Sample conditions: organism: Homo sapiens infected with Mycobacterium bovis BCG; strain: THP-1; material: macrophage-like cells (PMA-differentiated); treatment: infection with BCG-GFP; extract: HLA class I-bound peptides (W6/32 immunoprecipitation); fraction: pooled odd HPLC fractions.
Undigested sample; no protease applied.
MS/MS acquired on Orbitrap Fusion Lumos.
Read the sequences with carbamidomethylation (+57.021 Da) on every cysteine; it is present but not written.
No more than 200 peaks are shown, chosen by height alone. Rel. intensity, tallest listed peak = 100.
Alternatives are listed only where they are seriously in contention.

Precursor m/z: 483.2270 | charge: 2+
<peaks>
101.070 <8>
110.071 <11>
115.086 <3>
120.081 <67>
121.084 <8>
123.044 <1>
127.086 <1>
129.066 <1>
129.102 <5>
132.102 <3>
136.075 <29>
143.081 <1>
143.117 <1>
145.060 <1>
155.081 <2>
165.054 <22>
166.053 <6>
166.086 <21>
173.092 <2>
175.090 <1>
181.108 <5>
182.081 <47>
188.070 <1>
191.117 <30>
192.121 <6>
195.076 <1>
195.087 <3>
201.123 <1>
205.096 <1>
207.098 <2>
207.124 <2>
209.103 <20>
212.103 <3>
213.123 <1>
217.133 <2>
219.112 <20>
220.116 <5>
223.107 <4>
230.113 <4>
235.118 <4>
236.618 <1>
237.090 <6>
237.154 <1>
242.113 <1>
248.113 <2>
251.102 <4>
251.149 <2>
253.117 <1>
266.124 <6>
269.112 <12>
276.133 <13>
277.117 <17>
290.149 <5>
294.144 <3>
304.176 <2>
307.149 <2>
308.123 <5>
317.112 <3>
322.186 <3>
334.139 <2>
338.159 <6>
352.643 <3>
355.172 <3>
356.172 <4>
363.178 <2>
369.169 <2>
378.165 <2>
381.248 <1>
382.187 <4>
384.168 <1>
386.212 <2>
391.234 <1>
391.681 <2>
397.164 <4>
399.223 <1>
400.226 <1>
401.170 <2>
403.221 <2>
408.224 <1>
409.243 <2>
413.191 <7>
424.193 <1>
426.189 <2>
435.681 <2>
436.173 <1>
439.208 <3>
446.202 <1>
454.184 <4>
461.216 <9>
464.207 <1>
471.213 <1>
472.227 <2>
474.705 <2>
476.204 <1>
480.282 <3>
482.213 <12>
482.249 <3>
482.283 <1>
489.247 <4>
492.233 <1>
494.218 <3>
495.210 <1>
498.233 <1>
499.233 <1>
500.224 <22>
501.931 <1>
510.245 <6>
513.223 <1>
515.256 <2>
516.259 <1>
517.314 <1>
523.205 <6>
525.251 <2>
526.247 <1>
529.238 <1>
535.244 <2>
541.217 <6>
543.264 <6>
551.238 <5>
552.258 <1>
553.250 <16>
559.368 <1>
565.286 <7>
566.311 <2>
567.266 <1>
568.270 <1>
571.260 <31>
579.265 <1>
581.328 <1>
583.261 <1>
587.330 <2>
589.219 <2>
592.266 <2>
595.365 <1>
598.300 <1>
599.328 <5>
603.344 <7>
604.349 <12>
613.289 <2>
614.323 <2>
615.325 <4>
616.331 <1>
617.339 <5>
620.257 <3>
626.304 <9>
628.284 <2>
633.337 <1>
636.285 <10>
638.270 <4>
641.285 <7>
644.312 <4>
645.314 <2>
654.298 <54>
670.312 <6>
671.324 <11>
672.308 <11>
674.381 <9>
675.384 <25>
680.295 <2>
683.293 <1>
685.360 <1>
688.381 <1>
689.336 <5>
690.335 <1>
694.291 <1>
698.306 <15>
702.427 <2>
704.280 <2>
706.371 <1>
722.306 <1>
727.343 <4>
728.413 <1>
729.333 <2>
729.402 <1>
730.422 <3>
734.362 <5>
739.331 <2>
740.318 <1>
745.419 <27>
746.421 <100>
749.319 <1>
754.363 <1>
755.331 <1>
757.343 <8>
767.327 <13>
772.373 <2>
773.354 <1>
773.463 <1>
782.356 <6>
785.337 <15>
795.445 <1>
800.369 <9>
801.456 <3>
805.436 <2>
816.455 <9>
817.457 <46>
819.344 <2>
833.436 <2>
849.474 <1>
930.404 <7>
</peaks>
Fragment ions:
166.086: y1+
294.144: y2+
757.343: y7+
209.103: b2+
356.172: b3+
413.191: b4+
207.098: b4++
500.224: b5+
571.260: b6+
672.308: b7+
800.369: b8+
276.133: y2-H2O+
277.117: y2-NH3+
378.165: y3-NH3+
535.244: y5-H2O+
592.266: y6-H2O+
740.318: y7-NH3+
338.159: b3-H2O+
553.250: b6-H2O+
654.298: b7-H2O+
782.356: b8-H2O+
391.681: b8-H2O++
181.108: a2+
472.227: a5+
543.264: a6+
644.312: a7+
772.373: a8+
101.070: imm. Q
110.071: imm. H
120.081: imm. F
121.084: imm. F M+1
645.314: a7+ M+1
Leading candidate: HAFGSATQF, 0.99
Mods: none
Backbone bonds with an ion: 7 of 8
Measured neutral mass: 964.439 Da
Residues the ladder does not order: H1-A2